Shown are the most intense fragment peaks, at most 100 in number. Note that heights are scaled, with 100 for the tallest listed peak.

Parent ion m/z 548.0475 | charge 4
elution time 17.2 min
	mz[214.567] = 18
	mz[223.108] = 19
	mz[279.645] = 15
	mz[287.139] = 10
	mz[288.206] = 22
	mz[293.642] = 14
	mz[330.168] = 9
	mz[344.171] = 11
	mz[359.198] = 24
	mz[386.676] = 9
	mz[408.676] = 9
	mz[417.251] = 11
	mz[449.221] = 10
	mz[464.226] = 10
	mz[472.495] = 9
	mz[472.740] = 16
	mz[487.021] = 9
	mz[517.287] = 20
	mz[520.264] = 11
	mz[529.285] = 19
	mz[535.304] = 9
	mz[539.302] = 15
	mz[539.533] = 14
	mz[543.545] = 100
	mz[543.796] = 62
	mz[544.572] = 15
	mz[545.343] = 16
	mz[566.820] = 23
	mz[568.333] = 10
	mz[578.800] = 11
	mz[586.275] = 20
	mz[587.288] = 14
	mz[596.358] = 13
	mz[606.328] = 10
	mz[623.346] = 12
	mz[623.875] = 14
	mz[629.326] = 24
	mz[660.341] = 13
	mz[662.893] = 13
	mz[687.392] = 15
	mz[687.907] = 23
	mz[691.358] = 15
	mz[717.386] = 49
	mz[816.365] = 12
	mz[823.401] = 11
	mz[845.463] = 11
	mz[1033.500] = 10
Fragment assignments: 288.206 [y2]; 417.251 [y3]; 545.343 [y4]; 717.386 [y6]; 359.198 [y6^2]; 517.287 [y9^2]; 566.820 [y10^2]; 535.304 [y14^3]; 449.221 [b3]; 586.275 [b4]; 293.642 [b4^2]; 816.365 [b6]; 472.740 [b7^2]; 529.285 [b8^2]; 578.800 [b9^2]; 629.326 [b10^2]; 464.226 [b7-NH3^2]; 520.264 [b8-H2O^2]; 543.545 [precursor-H2O^4]; 543.796 [precursor-NH3^4]
Putative peptide: REYHTEKLVTSKGDKELR
P(correct): 0.99
Modified residues: none | Precursor mass error: +0.4 ppm | Bond coverage: 11 of 17 | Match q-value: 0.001 | Protein: Fibrinogen alpha chain (FGA, P02671) | Residues whose order the peaks leave open: R1-Y3, T5-E6, S11-K12, G13-D14, L17-R18

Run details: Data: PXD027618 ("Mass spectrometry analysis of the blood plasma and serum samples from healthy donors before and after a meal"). Sample organism: Homo sapiens. Sample conditions: material: blood serum; clinical group: healthy; extract: endogenous peptides (below 10 kDa ultrafiltrate, C18 desalted). Prep note: protease digestion skipped. MS/MS acquired on Q Exactive HF.